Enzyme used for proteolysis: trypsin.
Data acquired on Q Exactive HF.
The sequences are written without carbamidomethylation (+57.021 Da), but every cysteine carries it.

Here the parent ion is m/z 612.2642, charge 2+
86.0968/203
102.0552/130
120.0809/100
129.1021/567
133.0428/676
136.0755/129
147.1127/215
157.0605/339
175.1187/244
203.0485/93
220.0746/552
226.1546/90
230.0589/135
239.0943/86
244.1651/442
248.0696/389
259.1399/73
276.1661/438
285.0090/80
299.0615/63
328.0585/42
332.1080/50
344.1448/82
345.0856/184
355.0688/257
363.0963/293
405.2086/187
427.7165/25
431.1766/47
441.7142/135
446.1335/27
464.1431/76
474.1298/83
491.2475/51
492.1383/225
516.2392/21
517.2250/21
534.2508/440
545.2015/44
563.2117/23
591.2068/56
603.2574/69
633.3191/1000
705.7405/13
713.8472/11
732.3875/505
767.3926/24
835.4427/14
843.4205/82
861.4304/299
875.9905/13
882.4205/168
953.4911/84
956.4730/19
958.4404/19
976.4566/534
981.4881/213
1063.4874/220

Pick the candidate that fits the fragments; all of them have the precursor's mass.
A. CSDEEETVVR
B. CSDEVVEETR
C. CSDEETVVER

B. A count of matched b and y ions gives 8 for A, 13 for B and 8 for C.

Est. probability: 0.99
Peaks accounted for: E immonium 102.06; a1 133.04; y1 175.12; a2 220.07; b2-H2O 230.06; b2 248.07; y2-NH3 259.14; y2 276.17; int(SDE) 332.11; int(DEV) 344.14; b3-H2O 345.09; b3 363.10; y3 405.21; int(SDEV) 431.18; a4 464.14; b4-H2O 474.13; b4 492.14; y4-H2O 516.24; y4-NH3 517.23; y4 534.25; a5 563.21; b5 591.21; p-H2O(2+) 603.26; y5 633.32; y6 732.39; y7-H2O 843.42; y7 861.43; y8-H2O 958.44; y8 976.46; y9 1063.49